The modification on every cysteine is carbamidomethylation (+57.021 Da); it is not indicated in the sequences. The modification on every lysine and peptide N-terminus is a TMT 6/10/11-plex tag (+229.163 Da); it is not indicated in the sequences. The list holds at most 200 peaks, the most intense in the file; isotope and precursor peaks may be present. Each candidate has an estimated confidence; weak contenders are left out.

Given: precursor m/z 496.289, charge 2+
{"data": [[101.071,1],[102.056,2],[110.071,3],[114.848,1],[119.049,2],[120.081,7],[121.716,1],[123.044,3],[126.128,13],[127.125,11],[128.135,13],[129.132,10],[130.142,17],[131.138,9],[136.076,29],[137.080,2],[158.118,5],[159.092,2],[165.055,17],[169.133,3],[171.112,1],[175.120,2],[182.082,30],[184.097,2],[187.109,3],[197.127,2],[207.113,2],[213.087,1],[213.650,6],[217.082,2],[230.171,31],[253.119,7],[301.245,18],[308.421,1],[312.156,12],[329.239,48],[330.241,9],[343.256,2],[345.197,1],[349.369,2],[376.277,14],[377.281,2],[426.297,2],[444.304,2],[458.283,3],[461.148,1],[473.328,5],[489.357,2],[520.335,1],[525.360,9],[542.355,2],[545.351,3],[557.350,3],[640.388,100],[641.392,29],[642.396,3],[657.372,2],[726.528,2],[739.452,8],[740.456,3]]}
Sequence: VPVDVAY
Est. probability: 0.98
Calculated mass: 990.5589 Da
Intensity explained: 79%
Bonds covered: 6 of 6
Termini: one end was not made by the enzyme
Peak identities:
reporter ion 126.13
reporter ion 127.13
reporter ion 128.14
reporter ion 129.13
reporter ion 130.14
reporter ion 131.14
Imm-Y 136.08
Imm-Y M+1 137.08
int PV-28 169.13
int VA 171.11
y_1 182.08
int PV 197.13
intact tag 230.17
y_2 253.12
a_1 301.25
int PVD 312.16
b_1 329.24
b_1 M+1 330.24
b_2 426.30
b_3 525.36
b_4 640.39
b_4 M+1 641.39
b_4 M+2 642.40
b_5 739.45
b_5 M+1 740.46

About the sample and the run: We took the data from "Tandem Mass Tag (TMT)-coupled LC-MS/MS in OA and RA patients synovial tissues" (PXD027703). The sample was prepared from Homo sapiens. Experimental condition: run type: fraction series; material: synovial tissue; mixed groups: rheumatoid arthritis pools and osteoarthritis pools; extract: high pH reversed-phase peptide fraction. The peptides result from digestion with trypsin. Fragmentation: HCD; instrument: Q Exactive.